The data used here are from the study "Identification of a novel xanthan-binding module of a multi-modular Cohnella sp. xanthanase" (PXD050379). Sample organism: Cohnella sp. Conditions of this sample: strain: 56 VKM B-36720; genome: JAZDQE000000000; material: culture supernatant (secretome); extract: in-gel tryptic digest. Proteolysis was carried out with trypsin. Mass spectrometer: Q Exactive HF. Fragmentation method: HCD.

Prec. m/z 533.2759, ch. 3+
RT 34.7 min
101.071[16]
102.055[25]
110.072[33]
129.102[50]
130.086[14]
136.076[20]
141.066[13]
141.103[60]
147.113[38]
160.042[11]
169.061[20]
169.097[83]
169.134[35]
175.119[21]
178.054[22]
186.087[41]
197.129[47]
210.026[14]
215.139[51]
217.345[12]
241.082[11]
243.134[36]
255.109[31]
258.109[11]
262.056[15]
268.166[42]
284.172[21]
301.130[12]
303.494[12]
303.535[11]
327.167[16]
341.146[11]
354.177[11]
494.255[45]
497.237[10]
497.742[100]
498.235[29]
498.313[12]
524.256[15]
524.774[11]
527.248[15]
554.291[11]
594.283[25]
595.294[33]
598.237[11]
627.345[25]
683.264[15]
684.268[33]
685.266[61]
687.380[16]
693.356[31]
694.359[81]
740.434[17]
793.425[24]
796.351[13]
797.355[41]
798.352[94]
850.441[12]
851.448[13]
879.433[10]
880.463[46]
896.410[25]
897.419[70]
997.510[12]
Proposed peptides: {"IEETQEQIETLHK": "probable"}
Chemical formula: C68H112N18O26; Calculated monoisotopic mass: 1596.7995 Da; Precursor mass error: +4.0 ppm; Share of listed intensity explained: 18%; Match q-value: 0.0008
Marked peaks: {"imm Q": 101.071, "imm E": 102.055, "imm H": 110.072, "y(1)-H2O": 129.102, "y(1)-NH3": 130.086, "y(1)": 147.113, "a(2)": 215.139, "b(2)": 243.134, "y(2)": 284.172, "y(9)-H2O^2": 554.291, "y(5)": 627.345, "y(6)": 740.434}